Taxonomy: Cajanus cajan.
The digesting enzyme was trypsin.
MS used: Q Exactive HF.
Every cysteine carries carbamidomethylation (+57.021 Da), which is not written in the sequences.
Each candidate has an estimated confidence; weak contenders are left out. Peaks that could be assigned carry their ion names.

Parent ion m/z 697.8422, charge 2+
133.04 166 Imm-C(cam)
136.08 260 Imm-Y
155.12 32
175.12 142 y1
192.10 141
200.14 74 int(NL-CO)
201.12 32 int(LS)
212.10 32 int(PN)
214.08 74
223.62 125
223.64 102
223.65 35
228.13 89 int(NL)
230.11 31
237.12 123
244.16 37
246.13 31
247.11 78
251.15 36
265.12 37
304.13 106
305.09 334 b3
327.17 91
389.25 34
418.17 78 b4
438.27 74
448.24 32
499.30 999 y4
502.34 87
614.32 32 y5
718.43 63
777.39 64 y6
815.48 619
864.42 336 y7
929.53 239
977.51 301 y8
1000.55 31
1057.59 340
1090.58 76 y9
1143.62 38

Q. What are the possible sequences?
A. SGCILSYDPNLR
Match confidence: near certain
Other contenders: none in contention